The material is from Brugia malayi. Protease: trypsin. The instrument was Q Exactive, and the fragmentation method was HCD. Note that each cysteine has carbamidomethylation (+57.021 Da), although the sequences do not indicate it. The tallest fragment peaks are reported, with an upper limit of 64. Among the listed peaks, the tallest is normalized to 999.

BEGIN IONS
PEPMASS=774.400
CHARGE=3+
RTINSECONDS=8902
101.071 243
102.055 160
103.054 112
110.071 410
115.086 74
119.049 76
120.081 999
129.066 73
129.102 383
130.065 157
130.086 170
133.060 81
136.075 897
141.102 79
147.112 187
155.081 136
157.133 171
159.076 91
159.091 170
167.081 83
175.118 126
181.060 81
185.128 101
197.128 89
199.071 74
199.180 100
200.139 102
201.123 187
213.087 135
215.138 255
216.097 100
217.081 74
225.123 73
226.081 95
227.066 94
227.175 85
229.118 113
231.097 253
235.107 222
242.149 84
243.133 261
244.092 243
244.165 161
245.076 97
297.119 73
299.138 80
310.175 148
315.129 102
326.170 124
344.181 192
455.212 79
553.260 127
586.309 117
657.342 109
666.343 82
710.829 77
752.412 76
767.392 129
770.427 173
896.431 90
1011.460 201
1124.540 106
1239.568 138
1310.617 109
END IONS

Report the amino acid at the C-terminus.
Residue: lysine (K).

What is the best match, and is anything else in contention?
1. LETELLAIQADLDETLNEYK [near certain, 99%]

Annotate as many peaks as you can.
136.075 (Imm-Y) | 129.102 (y1-18) | 243.133 (b2) | 215.138 (a2) | 101.071 (Imm-Q) | 1011.460 (y8) | 344.181 (b3) | 147.112 (y1) | 770.427 (b7) | 130.086 (y1-17) | 102.055 (Imm-E) | 310.175 (y2) | 1239.568 (y10) | 767.392 (y6) | 553.260 (y4) | 326.170 (b3-18) | 586.309 (b5) | 1310.617 (y11) | 1124.540 (y9) | 315.129 (QAD internal) | 896.431 (y7) | 666.343 (y5) | 455.212 (b4-18) | 710.829 (y12-18^2) | 752.412 (b7-18) | 225.123 (b2-18)